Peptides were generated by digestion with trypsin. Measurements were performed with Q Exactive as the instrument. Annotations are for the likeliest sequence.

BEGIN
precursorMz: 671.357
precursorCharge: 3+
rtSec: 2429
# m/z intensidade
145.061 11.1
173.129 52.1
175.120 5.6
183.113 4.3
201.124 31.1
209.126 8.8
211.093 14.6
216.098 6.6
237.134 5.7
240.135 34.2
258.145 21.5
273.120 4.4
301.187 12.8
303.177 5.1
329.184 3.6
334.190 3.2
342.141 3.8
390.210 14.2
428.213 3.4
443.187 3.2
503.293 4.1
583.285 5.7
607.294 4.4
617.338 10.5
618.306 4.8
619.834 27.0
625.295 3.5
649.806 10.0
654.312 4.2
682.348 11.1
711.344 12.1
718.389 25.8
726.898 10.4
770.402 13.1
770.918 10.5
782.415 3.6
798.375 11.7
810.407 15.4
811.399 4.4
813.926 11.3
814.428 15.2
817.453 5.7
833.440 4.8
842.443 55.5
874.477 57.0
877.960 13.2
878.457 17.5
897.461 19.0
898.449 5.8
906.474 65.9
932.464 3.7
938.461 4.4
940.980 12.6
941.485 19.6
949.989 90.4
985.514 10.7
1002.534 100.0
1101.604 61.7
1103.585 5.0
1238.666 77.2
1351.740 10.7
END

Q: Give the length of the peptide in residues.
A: Length: 21 residues.

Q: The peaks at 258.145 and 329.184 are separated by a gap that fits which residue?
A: Gap: 71.039 | Match: alanine (A) | Residue mass: 71.037

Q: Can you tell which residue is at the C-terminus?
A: That is arginine (R).

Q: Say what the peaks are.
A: y1 +R 175.120, y3 +GA 303.177, y4 +S 390.210, y5 +L 503.293, y6 +N 617.338, y7 +T 718.389, y8 +V 817.453, y9 +G 874.477, y10 +Q 1002.534, y11 +V 1101.604, y12 +H 1238.666, y12++ 619.834, y13 +I 1351.740, y14++ +T 726.898, y16++ +SS 813.926, y17++ +G 842.443, y18++ +A 877.960, y19++ +G 906.474, y20++ +S 949.989, b2 +IS 201.124, b3 +G 258.145, b4 +A 329.184, y10-NH3 985.514, y17-H2O++ 833.440, y19-H2O++ 897.461, y20-H2O++ 940.980, y20-NH3++ 941.485, b2-H2O 183.113, b3-H2O 240.135, a2 173.129, a4 301.187, SG internal 145.061, TN internal 216.098, HV internal 237.134, SGAG internal 273.120, y16++ M+1 814.428, y18++ M+1 878.457

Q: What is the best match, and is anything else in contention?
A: ISGAGSSTIHVQGVTNLSGAR
Assignment confidence: near certain, 99%

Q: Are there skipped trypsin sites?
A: None.

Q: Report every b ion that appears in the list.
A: b2, b3 and b4.

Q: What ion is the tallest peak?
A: m/z 1002.534 corresponds to y10, i.e. the last 10 residues (QGVTNLSGAR), charge 1+.